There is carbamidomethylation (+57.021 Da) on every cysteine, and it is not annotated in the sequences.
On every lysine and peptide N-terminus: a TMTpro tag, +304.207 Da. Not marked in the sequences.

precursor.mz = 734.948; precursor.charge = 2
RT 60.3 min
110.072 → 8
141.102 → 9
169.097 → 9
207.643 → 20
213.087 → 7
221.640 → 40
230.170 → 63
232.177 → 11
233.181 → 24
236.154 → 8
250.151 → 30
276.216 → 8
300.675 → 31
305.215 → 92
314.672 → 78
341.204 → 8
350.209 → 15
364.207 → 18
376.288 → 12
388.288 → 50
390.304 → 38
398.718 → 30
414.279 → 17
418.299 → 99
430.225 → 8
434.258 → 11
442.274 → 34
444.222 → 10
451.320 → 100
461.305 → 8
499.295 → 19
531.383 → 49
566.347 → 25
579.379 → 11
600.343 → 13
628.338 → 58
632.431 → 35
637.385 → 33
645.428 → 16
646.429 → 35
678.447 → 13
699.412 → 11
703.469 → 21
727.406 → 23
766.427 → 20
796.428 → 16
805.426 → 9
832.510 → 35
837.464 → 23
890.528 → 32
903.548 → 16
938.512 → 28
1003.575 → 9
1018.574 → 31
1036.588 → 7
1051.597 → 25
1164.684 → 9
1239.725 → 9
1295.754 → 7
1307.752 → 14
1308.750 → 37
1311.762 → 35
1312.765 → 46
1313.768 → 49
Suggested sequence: LLTAEADK
ID confidence: high
Lower-ranked matches: -
Modified residues: only the fixed ones | Chemical formula: C53[13C]14H115N11[15N]4O20 | Matched intensity: 39% | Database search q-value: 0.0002 | Protein match: Pleiotropic regulator 1 (PLRG1, O43660) | Residues: 477-484 | Observed mass: 1467.881 Da | Stretches of unproven order: none
Annotated peaks:
y1: 451.320
y2: 566.347
y3: 637.385
y4: 766.427
y5: 837.464
y6: 938.512
y7: 1051.597
b1: 418.299
b2: 531.383
b3: 632.431
b4: 703.469
b5: 832.510
b6: 903.548
b7: 1018.574
a1: 390.304
tag ion: 305.215

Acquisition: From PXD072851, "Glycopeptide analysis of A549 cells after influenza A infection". Experimental condition: organism: Homo sapiens; influenza A virus; strain: A549; material: cells; fraction: F14. Protease for the digest: trypsin. Fragmentation by HCD.